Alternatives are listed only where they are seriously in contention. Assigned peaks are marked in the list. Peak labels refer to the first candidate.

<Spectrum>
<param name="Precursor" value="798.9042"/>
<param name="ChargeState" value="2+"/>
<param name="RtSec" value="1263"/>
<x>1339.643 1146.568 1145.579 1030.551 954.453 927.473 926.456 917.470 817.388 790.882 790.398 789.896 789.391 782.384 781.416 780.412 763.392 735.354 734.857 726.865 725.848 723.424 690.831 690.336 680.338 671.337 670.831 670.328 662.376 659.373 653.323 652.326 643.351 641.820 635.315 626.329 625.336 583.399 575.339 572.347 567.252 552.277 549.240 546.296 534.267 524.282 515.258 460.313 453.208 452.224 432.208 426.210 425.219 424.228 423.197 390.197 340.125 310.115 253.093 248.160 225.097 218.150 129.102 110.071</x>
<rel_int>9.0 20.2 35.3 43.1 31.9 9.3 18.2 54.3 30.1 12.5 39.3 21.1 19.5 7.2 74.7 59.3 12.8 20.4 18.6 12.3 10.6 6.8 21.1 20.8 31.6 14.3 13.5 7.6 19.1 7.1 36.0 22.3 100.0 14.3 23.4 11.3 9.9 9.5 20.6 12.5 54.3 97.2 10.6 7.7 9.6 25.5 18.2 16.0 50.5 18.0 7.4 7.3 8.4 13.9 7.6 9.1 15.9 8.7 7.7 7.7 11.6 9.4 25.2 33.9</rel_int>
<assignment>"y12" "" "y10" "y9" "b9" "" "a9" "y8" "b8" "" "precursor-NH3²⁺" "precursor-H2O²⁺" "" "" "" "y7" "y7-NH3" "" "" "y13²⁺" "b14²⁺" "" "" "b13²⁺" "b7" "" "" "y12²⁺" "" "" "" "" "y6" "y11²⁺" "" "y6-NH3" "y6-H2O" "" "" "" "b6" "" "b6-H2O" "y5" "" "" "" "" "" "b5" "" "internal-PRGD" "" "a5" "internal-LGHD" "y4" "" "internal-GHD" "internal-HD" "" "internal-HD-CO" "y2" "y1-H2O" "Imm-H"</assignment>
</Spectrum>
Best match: GSLGHDIHHPRGDAK (prob. 99%)
Modified residues: none | Molecular formula: C67H105N25O21 | Share of listed intensity explained: 55% | Precursor neutral mass: 1595.794 Da | Order not fixed by the main ion series: G1-S2, G12-D13

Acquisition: The enzyme used for digestion was trypsin. Acquisition details: instrument Q Exactive, fragmentation HCD.